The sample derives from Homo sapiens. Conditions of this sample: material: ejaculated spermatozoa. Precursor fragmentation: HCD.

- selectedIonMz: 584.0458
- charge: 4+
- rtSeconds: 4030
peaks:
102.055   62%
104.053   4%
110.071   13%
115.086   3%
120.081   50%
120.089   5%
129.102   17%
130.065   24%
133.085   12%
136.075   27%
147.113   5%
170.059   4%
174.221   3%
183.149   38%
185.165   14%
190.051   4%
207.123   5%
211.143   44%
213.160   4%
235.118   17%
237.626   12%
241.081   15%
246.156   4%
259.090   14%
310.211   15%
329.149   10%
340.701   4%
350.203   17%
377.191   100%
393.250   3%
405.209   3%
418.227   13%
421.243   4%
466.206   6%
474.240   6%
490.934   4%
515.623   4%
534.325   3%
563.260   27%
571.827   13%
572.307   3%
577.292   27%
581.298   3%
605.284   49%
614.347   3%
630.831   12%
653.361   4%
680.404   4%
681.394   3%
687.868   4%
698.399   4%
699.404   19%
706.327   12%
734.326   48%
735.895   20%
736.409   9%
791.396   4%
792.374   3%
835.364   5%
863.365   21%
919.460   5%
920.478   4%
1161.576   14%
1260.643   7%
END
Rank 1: RYGPMEEPLVIEKDLPHYF
Est. probability: 99%
Mods: none; Error: -0.9 ppm; Matched intensity: 77%; Backbone bonds with an ion: 11 of 18; Source protein: Phospholipid hydroperoxide glutathione peroxidase GPX4 (GPX4, P36969); Species: Homo sapiens; Observed mass: 2332.154 Da; Stretches of unproven order: R1-G3, P8-L9, I11-E12, K13-L15, Y18-F19
Explained peaks:
ion	m/z
y2	329.149
y3	466.206
y4	563.260
y7	919.460
y9	1161.576
y9++	581.298
y10	1260.643
y10++	630.831
y12++	735.895
y12+++	490.934
b3	377.191
b4	474.240
b4++	237.626
b5	605.284
b6	734.326
b7	863.365
a5	577.292
a6	706.327
int. PL-CO	183.149
int. LV-CO	185.165
int. PH-CO	207.123
int. PL	211.143
int. LV	213.160
int. PH	235.118
int. EE-H2O	241.081
int. EE	259.090
int. PLV	310.211
imm E	102.055
imm M	104.053
imm H	110.071
imm F	120.081
imm Y	136.075